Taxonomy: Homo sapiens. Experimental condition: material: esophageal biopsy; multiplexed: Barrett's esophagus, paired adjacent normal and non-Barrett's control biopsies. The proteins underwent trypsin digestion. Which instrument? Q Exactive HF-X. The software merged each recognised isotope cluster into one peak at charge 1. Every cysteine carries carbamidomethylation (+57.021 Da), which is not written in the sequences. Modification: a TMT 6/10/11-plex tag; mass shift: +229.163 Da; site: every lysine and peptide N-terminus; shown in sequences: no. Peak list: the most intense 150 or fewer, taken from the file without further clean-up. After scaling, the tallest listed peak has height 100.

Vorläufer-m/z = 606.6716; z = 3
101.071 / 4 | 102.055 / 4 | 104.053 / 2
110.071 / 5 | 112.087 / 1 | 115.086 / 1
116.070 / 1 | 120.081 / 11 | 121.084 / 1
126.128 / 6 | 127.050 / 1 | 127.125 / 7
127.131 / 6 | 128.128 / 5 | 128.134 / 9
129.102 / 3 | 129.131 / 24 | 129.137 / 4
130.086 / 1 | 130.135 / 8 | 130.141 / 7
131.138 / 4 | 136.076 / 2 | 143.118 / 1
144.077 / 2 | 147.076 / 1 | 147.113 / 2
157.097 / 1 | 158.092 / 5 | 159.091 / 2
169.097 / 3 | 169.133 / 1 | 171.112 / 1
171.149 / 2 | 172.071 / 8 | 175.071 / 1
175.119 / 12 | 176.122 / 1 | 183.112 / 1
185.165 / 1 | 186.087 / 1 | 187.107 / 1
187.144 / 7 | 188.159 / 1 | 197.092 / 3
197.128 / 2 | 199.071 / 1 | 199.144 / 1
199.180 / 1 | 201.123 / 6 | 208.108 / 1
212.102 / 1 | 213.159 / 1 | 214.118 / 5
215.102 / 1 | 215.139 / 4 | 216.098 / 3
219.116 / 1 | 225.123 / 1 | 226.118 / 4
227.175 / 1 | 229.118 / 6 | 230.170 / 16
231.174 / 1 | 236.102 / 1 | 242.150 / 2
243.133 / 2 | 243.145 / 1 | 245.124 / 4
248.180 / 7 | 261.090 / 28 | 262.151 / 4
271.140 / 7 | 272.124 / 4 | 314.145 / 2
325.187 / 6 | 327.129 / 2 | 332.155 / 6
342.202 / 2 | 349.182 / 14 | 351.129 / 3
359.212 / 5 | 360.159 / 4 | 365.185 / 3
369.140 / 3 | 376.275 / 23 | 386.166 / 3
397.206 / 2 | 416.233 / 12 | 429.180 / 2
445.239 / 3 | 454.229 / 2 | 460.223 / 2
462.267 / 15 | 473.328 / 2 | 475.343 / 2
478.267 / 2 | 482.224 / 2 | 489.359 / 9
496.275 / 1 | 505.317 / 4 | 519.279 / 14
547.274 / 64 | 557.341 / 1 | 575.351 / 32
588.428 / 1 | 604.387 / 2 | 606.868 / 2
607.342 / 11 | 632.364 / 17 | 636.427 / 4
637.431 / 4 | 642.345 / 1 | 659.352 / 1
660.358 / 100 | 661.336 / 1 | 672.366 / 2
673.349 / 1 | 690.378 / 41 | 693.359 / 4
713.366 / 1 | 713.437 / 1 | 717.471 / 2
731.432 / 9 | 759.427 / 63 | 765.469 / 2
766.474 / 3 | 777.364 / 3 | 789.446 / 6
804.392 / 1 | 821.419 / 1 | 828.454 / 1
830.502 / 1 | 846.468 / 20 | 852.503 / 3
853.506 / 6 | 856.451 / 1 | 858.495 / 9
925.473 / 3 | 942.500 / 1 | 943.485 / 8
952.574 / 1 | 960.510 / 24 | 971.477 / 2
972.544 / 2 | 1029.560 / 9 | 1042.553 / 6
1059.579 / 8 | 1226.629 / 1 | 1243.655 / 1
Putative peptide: EGMLVVNGVDLLSSR
Chance of being right: 99%
Modifications: only the fixed ones; Monoisotopic mass: 1816.9920 Da; Precursor error: +0.5 ppm; Cleavages seen: 14 of 14; From protein: Protein-glutamine gamma-glutamyltransferase K (TGM1, P22735); Protein positions: 107-121; Order taken from the database: none
Matched peaks: Imm-E 102.06, Imm-M 104.05, Imm-R-NH3 112.09, reporter 126.13, reporter 127.13, reporter 127.13, reporter 128.13, reporter 128.13, internal-GV-CO 129.10, reporter 129.13, reporter 129.14, reporter 130.14, reporter 130.14, reporter 131.14, internal-NG-CO 144.08, internal-SS-CO 147.08, internal-GV 157.10, y1-NH3+ 158.09, internal-VV-CO 171.15, internal-NG 172.07, internal-SS 175.07, y1+ 175.12, y1+ isotope 176.12, internal-LS-H2O 183.11, internal-LV-CO 185.17, internal-VD-CO 187.11, internal-VV 199.14, internal-LL-CO 199.18, internal-LS 201.12, internal-LV 213.16, internal-VN 214.12, internal-VD 215.10, internal-LL 227.18, internal-DL 229.12, cleaved tag 230.17, cleaved tag isotope 231.17, y2-NH3+ 245.12, y2+ 262.15, internal-VNG 271.14, internal-GVD 272.12, y3-NH3+ 332.16, internal-DLL 342.20, y3+ 349.18, b1+ 359.21, internal-NGVD 386.17, b2+ 416.23, y4-NH3+ 445.24, y4+ 462.27, a3+ 519.28, b3+ 547.27, y5-H2O+ 557.34, y5+ 575.35, a4+ 632.36, b4-H2O+ 642.35, b4+ 660.36, y6-H2O+ 672.37, y6-NH3+ 673.35, y6+ 690.38, a5+ 731.43, b5+ 759.43, y7+ 789.45, y8-H2O+ 828.45, a6+ 830.50, y8+ 846.47, b6+ 858.50, y9-H2O+ 942.50, y9-NH3+ 943.49, y9+ 960.51, b7+ 972.54, b8+ 1029.56, y10-NH3+ 1042.55, y10+ 1059.58, b10-NH3+ 1226.63, b10+ 1243.66